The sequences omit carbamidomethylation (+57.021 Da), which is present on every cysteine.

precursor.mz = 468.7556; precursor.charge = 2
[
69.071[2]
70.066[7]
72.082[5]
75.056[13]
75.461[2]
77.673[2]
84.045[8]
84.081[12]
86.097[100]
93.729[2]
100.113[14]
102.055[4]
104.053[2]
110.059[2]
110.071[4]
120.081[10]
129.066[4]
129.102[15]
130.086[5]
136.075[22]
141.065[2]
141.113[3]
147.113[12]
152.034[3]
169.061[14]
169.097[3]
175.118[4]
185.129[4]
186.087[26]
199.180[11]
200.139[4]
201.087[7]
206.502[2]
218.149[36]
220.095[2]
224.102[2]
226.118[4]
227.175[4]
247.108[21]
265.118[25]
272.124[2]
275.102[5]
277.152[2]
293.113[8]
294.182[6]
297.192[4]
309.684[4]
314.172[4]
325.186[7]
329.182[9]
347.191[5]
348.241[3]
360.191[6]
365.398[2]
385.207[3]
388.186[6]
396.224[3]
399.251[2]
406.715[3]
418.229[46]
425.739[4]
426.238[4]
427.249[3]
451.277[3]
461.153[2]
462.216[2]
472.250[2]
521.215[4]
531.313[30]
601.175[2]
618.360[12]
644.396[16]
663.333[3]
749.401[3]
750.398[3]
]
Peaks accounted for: 147.11: y1; 218.15: y2; 347.19: y3; 418.23: y4; 531.31: y5; 644.40: y6; 293.11: b2; 129.10: y1-H2O; 130.09: y1-NH3; 200.14: y2-H2O; 329.18: y3-H2O; 275.10: b2-H2O; 388.19: b3-H2O; 102.06: a1; 265.12: a2; 185.13: internal IA; 199.18: internal LI-CO; 201.09: internal AE; 227.18: internal LI; 272.12: internal AEA; 277.15: internal YL; 314.17: internal IAE; 385.21: internal IAEA; 84.05: imm E-H2O; 84.08: imm K-NH3; 86.10: imm L/I; 136.08: imm Y
Leading candidate: EYLIAEAK
Conf.: secure
Chemical formula: C43H69N9O14 | Calculated mass: 935.4964 Da | Error: +0.3 ppm | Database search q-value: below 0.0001 | Source protein: Putative pyruvate, phosphate dikinase regulatory protein (BATR1942_10925, A0ABM5LYZ4) | Protein positions: 74-81 | Order taken from the database: E1-Y2

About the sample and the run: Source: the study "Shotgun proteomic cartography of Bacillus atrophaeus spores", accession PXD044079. organism=Bacillus atrophaeus ATCC 9372. The sample: strain: ATCC 9372; material: spores; extract: SDS-PAGE single band, trypsin digest. Peptides were produced with trypsin as the protease. Analysis was carried out on Q Exactive HF.